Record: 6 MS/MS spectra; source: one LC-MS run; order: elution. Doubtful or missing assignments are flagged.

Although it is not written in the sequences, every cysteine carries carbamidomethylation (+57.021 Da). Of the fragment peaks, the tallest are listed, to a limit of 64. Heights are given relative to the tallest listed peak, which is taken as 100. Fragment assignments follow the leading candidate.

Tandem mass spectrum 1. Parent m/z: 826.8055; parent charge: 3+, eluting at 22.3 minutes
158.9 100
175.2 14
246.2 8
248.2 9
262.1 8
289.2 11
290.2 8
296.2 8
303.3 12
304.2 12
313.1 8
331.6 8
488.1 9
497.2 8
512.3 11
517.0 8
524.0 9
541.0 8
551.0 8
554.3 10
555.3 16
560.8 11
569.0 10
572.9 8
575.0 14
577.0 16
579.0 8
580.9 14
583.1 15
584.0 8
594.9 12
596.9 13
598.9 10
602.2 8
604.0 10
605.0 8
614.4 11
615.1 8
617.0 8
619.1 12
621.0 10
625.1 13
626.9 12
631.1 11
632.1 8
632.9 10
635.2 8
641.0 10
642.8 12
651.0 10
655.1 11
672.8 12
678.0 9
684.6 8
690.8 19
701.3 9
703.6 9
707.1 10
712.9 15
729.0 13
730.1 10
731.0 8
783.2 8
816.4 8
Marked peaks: -
Leading candidate: unknown

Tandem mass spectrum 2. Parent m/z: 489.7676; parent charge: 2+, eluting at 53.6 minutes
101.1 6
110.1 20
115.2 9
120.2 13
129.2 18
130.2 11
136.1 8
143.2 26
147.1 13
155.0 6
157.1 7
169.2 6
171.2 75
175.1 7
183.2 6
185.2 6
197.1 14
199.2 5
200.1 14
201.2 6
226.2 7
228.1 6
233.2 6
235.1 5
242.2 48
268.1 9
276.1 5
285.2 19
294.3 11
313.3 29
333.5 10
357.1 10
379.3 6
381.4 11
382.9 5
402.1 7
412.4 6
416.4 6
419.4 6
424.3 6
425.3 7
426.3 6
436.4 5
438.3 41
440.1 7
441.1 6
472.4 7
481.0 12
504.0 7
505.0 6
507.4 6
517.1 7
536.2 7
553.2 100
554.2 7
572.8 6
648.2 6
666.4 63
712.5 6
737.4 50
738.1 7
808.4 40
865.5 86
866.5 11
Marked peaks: 666.4 = y_5 | 737.4 = y_6 | 242.2 = b_2 | 438.3 = y_3 | 313.3 = b_3 | 285.2 = a_3 | 129.2 = y_1-H2O | 147.1 = y_1 | 481.0 = p-H2O++ | 136.1 = immonium Y | 412.4 = b_4 | 101.1 = a_1
Leading candidate: QLAVEQYK, 0.55; or LQAVEQYK, 0.05
The peaks leave doubt about the order of one residue pair.

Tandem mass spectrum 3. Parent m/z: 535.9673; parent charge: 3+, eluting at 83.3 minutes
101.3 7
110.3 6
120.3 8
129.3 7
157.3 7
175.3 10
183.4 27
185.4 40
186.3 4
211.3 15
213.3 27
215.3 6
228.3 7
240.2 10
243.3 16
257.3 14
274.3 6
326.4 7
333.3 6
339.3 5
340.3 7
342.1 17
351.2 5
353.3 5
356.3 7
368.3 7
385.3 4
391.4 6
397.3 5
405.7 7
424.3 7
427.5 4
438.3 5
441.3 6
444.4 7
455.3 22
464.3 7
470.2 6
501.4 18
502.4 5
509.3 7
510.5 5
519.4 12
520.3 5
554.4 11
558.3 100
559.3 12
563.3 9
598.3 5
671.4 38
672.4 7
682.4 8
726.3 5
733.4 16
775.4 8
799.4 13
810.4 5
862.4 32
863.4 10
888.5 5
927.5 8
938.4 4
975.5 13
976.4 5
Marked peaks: 257.3 = b_3 | 240.2 = b_3-NH3 | 563.3 = y_5-H2O | 356.3 = b_4 | 397.3 = y_3 | 598.3 = b_6
Leading candidate: GQAVLEAKLDALYSK, 0.55

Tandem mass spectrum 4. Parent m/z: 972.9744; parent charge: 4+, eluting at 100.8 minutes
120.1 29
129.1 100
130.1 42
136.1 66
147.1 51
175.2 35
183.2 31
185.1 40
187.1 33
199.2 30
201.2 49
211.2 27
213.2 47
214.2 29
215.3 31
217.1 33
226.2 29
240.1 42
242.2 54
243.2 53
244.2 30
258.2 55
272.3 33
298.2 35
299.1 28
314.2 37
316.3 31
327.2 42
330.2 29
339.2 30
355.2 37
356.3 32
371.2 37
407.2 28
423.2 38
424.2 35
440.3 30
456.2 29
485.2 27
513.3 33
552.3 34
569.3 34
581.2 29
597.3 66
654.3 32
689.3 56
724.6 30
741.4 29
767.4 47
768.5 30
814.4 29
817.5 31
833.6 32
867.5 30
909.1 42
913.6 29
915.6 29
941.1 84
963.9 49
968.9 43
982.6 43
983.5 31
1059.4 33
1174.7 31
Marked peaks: -
Leading candidate: unassigned

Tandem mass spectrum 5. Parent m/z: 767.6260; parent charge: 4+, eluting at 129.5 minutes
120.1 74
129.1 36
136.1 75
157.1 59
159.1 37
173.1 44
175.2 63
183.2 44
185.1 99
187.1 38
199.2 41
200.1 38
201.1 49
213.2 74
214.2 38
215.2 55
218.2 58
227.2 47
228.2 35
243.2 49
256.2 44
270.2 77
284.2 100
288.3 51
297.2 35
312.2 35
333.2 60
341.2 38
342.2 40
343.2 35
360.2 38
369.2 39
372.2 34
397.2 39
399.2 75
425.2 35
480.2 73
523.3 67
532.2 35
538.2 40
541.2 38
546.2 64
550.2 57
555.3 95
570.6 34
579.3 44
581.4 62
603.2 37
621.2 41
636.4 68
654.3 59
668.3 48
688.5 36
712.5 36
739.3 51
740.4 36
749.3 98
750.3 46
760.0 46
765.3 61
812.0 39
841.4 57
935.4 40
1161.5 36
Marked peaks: -
Leading candidate: unidentified

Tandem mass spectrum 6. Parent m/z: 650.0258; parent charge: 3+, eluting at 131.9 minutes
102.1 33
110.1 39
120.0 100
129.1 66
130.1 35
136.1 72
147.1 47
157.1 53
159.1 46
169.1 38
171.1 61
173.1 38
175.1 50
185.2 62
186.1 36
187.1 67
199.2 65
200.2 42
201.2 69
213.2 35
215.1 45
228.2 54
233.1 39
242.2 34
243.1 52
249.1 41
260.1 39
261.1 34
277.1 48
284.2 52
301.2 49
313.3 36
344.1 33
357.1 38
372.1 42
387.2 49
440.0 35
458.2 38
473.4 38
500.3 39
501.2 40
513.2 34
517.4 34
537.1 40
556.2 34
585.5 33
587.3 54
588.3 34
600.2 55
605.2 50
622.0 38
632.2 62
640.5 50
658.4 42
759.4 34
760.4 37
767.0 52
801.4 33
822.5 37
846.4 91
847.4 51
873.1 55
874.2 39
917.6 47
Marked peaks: -
Leading candidate: no confident match

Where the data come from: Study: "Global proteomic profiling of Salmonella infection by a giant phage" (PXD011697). Sample species: Salmonella phage SPN3US. Experimental condition: material: cells; medium: M9CA medium with glucose. Protease used: trypsin. What were the spectra measured on? Orbitrap Fusion Lumos. Fragment m/z values are accurate only to about 0.5.